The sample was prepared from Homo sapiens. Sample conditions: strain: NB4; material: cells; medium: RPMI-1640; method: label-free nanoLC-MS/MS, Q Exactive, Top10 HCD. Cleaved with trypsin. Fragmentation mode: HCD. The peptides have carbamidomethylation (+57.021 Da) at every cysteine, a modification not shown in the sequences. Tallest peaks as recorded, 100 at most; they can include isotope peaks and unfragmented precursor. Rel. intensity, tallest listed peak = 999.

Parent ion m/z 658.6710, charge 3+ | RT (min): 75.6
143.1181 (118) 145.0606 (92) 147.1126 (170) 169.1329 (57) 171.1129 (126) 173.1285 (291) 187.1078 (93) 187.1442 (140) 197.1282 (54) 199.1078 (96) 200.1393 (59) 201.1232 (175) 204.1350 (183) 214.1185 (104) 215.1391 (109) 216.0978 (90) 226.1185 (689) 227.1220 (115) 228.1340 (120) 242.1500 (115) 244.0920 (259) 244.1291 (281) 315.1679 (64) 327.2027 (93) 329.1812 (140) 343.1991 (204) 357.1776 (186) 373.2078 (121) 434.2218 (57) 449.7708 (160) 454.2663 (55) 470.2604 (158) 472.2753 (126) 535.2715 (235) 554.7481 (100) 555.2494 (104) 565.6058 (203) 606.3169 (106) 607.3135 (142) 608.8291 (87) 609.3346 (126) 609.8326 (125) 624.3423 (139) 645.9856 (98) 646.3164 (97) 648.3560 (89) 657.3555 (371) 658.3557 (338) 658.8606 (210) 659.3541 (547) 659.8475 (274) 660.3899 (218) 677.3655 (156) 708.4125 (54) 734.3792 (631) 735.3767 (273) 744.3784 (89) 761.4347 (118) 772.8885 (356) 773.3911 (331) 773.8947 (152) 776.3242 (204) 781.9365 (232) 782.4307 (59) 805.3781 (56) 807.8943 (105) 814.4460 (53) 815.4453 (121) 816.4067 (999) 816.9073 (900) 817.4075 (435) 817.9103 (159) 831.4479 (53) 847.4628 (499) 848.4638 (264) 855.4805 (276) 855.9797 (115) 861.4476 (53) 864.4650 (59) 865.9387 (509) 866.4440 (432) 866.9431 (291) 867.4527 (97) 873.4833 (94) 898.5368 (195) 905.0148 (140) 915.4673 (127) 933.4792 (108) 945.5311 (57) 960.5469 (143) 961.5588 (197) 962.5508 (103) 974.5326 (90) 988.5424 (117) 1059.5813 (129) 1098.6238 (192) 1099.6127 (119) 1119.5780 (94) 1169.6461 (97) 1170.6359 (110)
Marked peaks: {"147.1126": "y1", "204.1350": "y2", "434.2218": "y4", "535.2715": "y5", "648.3560": "y6", "761.4347": "y7", "961.5588": "y9", "1098.6238": "y10", "1169.6461": "y11", "744.3784": "y14^2", "772.8885": "y15^2", "816.4067": "y16^2", "865.9387": "y17^2", "915.4673": "y18^2", "145.0606": "b1", "244.1291": "b2", "343.1991": "b3", "187.1078": "y2-17", "315.1679": "y3-18", "472.2753": "y9-18^2", "807.8943": "y16-17^2", "226.1185": "b2-18", "227.1220": "b2-18 13C", "773.3911": "y15^2 13C", "773.8947": "y15^2 13C2", "816.9073": "y16^2 13C", "817.4075": "y16^2 13C2", "817.9103": "y16^2 13C3", "866.4440": "y17^2 13C", "866.9431": "y17^2 13C2", "867.4527": "y17^2 13C3"}
Possible peptides:
1) (carb)-TVVSGSCAAHSLLITTEGK [very high, 99%]
Calculated monoisotopic mass: 1972.9888 Da
Error: +1.2 ppm
Bonds covered: 14 of 18
From protein: Protein RCC2 (RCC2, Q9P258)
Residues: 152-170
Order taken from the database: S6-A8, S11-L12, T16-E17